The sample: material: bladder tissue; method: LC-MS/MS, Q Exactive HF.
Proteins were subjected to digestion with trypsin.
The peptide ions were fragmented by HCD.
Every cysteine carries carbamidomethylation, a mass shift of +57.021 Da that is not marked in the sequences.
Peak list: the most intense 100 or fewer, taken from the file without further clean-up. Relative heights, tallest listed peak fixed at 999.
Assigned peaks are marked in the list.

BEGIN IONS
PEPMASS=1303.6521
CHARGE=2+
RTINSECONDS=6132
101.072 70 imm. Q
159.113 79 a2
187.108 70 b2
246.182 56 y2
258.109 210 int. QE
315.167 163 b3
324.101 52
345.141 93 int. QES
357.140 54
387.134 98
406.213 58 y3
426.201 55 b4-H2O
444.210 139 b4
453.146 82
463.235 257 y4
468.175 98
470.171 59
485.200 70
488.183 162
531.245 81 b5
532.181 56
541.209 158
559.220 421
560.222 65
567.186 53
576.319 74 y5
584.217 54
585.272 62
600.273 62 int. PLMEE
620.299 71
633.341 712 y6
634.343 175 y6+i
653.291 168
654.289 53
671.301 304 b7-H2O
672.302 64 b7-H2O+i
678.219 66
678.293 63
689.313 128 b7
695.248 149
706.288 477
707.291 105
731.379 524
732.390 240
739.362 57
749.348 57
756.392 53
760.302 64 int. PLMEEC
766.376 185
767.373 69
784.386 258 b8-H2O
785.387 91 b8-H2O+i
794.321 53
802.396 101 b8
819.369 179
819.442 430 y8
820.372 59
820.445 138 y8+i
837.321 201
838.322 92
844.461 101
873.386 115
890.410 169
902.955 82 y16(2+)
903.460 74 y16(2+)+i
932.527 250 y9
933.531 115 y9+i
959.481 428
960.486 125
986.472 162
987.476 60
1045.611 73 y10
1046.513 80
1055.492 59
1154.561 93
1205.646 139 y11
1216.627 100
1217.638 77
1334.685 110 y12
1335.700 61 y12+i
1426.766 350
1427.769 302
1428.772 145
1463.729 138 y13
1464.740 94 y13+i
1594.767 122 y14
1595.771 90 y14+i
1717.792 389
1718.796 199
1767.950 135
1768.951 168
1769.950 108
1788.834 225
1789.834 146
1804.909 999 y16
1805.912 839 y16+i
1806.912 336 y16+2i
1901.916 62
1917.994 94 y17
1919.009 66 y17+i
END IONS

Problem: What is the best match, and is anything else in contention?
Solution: SVQESGTLPLMEECILSVGIGCVK (prob. 99%)

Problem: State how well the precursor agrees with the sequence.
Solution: The calculated m/z equals 1303.6474; accordingly, the error equals +3.6 ppm.

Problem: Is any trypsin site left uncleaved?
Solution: Count: 0.